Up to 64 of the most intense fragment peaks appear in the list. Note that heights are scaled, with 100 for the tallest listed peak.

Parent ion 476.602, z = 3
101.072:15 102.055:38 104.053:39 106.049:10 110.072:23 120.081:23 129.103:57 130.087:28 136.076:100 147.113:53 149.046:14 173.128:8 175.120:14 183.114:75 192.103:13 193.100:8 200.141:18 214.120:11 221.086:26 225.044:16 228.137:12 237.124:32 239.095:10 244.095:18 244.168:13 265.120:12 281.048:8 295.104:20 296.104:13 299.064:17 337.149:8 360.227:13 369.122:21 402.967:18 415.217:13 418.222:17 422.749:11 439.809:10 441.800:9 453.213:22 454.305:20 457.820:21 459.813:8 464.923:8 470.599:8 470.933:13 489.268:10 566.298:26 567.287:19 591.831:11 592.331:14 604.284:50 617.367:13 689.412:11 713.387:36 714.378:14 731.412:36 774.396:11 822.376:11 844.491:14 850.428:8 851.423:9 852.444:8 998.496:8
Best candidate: QVENLLNKENVK [99%]
Modified residues: none | Chemical formula: C61H106N18O21 | Backbone bonds with an ion: 7 of 11 | Protein: Phenylalanine--tRNA ligase, mitochondrial (MSF1, P08425) | Protein positions: 200-211 | Taxon: Saccharomyces cerevisiae | Observed mass: 1426.784 Da
Ions assigned: 129.103 [y1-H2O] | 147.113 [y1] | 102.055 [imm. E] | 731.412 [y6] | 713.387 [y6-H2O] | 130.087 [y1-NH3] | 566.298 [b5-H2O] | 453.213 [b4-H2O] | 567.287 [b5-NH3] | 200.141 [a2] | 101.072 [a1] | 714.378 [y6-NH3] | 592.331 [y10-NH3 2+] | 844.491 [y7] | 360.227 [y3] | 617.367 [y5] | 470.933 [parent-NH3 3+] | 228.137 [b2] | 591.831 [y10-H2O 2+] | 422.749 [y7 2+] | 489.268 [y4] | 470.599 [parent-H2O 3+]
Probable second peptide in the scan: RFNEGLGLQHMK (3+), giving 415.217 [y3] | 418.222 [b3] | 604.284 [b5] | 774.396 [b7]

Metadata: The sample derives from Saccharomyces cerevisiae. Recorded for this sample: material: mitochondria; genotype: wild type; method: Orbitrap Exploris 480, DDA positive mode. Proteolysis: trypsin. Fragmentation method: HCD.